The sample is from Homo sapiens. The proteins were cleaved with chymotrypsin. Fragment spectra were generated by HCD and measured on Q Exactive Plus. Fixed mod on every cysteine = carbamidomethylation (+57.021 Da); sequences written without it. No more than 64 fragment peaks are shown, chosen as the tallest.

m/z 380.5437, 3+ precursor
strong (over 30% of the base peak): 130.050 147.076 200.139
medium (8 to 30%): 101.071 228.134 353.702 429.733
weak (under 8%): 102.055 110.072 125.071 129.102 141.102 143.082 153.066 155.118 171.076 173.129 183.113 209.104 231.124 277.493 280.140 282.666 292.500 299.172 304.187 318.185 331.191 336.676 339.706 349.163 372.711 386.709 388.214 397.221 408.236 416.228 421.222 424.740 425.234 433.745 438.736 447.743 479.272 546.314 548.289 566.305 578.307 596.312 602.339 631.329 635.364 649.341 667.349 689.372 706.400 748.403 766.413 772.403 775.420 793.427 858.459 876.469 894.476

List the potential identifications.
{"NLAKHAASTVQ": 0.99}

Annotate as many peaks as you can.
m/z 147.076: y1 +Q
m/z 228.134: b2 +NL
m/z 299.172: b3 +A
m/z 282.666: b5^2 +KH
m/z 635.364: b6 +A
m/z 318.185: b6^2
m/z 706.400: b7 +A
m/z 353.702: b7^2
m/z 793.427: b8 +S
m/z 397.221: b8^2
m/z 894.476: b9 +T
m/z 447.743: b9^2
m/z 130.050: y1-NH3
m/z 546.314: b5-H2O
m/z 689.372: b7-NH3
m/z 775.420: b8-H2O
m/z 388.214: b8-H2O^2
m/z 876.469: b9-H2O
m/z 438.736: b9-H2O^2
m/z 200.139: a2
m/z 143.082: internal AA
m/z 209.104: internal HA
m/z 280.140: internal HAA
m/z 408.236: internal AKHA
m/z 101.071: immonium Q
m/z 110.072: immonium H

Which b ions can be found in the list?
b2, b3, b5, b6, b7, b8 and b9.

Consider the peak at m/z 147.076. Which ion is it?
The peak at m/z 147.076 belongs to y1, i.e. the last residue (Q), charge 1+.

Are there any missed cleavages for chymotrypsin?
1 in total, after L2.